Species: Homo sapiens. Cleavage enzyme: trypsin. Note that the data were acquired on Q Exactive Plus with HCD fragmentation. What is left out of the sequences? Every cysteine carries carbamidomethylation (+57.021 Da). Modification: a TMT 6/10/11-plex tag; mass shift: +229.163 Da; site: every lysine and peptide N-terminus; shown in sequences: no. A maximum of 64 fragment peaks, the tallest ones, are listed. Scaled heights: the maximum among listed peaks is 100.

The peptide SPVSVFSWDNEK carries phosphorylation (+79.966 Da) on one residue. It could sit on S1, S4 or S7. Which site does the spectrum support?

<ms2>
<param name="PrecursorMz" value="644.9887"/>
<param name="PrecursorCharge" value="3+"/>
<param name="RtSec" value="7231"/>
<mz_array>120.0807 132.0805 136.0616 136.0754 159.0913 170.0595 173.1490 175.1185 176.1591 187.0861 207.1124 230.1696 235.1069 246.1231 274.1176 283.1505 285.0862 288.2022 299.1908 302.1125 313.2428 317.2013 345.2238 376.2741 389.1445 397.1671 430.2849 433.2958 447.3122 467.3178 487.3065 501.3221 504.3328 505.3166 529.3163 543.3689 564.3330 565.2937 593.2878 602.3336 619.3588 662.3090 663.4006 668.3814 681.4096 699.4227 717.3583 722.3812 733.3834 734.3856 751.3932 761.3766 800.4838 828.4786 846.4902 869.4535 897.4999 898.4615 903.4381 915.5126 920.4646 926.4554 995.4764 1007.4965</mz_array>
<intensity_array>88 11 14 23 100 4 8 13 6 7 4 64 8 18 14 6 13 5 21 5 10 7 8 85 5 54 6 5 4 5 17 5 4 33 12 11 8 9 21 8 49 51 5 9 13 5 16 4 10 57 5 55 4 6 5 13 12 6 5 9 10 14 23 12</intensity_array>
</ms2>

Ion(s) b(1) at 397.1671 and b(3) at 593.2878: match for S1, no match for S4. Localization to S1 is in line with b(1) at 397.1671, b(3) at 593.2878 and b(6) at 926.4554; localization to S7 is not. The site is S1: S[Phospho]PVSVFSWDNEK.

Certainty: firm, 99%
Peaks accounted for:
mz,ion
376.27,y(1) +K
505.32,y(2) +E
619.36,y(3) +N
734.39,y(4) +D
920.46,y(5) +W
1007.50,y(6) +S
397.17,b(1) +S[Phospho]
593.29,b(3) +PV
926.46,b(6) +SVF
487.31,y(2)-H2O
602.33,y(3)-NH3
717.36,y(4)-NH3
903.44,y(5)-NH3
662.31,b(4)-H2O
681.41,b(5)-H3PO4
761.38,b(5)-H2O
828.48,b(6)-H3PO4
915.51,b(7)-H3PO4
995.48,b(7)-H2O
565.29,a(3)
898.46,a(6)
207.11,int. FS-CO
235.11,int. FS
246.12,int. SW-CO
274.12,int. SW
302.11,int. WD
389.14,int. SWD
120.08,immonium F
159.09,immonium W
230.17,cleaved tag